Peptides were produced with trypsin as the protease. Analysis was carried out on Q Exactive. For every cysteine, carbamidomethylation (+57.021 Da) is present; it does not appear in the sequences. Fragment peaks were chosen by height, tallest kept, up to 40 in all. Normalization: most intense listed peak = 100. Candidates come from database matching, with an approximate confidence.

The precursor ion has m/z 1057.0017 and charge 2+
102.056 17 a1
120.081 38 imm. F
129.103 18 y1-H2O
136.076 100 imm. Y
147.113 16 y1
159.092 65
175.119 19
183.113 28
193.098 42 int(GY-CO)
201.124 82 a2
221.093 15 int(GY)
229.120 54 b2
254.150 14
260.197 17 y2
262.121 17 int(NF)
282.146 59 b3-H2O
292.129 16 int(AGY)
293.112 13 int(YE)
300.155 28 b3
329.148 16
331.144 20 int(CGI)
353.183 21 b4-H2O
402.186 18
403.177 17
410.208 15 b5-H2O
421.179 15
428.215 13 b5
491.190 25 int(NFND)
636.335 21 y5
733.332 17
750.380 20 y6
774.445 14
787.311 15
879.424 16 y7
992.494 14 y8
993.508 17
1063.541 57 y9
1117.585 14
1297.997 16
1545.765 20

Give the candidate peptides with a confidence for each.
EVAAGYECGIALENFNDIK (secure, 99%)

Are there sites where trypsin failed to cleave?
No missed sites.